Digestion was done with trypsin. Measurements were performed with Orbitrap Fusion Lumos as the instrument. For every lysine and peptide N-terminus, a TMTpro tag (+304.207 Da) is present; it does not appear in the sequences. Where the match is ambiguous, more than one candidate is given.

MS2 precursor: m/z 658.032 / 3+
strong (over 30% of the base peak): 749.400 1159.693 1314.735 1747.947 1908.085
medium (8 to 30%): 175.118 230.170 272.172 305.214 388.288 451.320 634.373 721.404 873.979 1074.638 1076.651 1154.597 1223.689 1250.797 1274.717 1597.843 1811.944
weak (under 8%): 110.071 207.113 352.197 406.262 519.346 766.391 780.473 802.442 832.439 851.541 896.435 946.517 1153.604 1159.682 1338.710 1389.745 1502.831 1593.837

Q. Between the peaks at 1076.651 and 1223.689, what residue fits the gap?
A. A residue mass of 147.035, that of methionine (M) with oxidation, matches the observed gap of 147.038.

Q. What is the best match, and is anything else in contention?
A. TIDDM[Oxidation]PQFKPR, confident

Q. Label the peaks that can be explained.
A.
- 175.12: y1
- 272.17: y2
- 305.21: intact tag
- 406.26: b1
- 519.35: b2
- 634.37: b3
- 721.40: a4
- 749.40: b4
- 832.44: b5-CH4SO
- 851.54: y4
- 896.44: b5
- 1076.65: y6
- 1159.69: y7-CH4SO
- 1223.69: y7
- 1274.72: y8-CH4SO
- 1338.71: y8
- 1389.75: y9-CH4SO
- 1502.83: y10-CH4SO

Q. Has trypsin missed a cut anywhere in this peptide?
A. There are none.

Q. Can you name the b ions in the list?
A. b1, b2, b3, b4 and b5.

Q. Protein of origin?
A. Cardiomyopathy-associated protein 5 (Cmya5, Q70KF4), residues 1002 to 1012.